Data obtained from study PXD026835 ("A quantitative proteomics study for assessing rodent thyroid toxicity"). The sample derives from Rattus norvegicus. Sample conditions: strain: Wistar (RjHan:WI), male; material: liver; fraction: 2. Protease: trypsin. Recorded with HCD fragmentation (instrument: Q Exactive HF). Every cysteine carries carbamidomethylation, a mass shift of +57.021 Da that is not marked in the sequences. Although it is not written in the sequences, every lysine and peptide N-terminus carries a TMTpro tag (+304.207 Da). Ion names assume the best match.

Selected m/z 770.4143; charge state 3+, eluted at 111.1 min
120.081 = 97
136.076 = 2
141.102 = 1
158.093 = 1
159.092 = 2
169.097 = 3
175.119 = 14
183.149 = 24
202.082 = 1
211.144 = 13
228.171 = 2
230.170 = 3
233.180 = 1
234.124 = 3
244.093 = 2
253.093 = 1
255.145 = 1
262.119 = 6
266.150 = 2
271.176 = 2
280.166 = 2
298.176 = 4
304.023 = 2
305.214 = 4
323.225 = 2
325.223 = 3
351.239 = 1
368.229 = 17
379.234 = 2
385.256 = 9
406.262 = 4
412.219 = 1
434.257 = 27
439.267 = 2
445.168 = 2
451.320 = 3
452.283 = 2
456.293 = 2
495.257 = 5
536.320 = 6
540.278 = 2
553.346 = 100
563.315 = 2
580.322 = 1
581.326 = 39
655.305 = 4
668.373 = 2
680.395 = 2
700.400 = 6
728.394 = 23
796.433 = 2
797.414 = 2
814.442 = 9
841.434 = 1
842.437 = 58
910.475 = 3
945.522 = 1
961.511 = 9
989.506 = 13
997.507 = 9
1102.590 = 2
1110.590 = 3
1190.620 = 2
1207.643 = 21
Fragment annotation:
175.119  y1 +R
385.256  y3 +PI
456.293  y4 +A
553.346  y5 +P
668.373  y6 +D
796.433  y7 +Q
910.475  y8 +N
997.507  y9 +S
1110.590  y10 +L
1207.643  y11 +P
434.257  b1 +E
581.326  b2 +F
728.394  b3 +F
842.437  b4 +N
989.506  b5 +F
1102.590  b6 +L
158.093  y1-NH3
271.176  y2-NH3
368.229  y3-NH3
439.267  y4-NH3
536.320  y5-NH3
1190.620  y11-NH3
563.315  b2-H2O
406.262  a1
700.400  a3
814.442  a4
961.511  a5
141.102  internal-PA-CO
169.097  internal-PA
183.149  internal-LP-CO
202.082  internal-SN
211.144  internal-LP
234.124  internal-FN-CO
244.093  internal-QD
262.119  internal-FN
266.150  internal-PAP
280.166  internal-PLS-H2O
298.176  internal-PLS
379.234  internal-PAPI
412.219  internal-PLSN
445.168  internal-SNQD
540.278  internal-PLSNQ
655.305  internal-PLSNQD
120.081  F immonium
305.214  intact tag
Likeliest peptide: EFFNFLPLSNQDPAPIR, very strong
PTMs: only the fixed ones
Monoisotopic mass: 2308.2177 Da
Precursor mass error: +1.5 ppm
Intensity explained: 93%
From protein: Propionyl-CoA carboxylase beta chain, mitochondrial (Pccb, A6I2G1)
Measured neutral mass: 2308.221 Da
Residues whose order the peaks leave open: P15-I16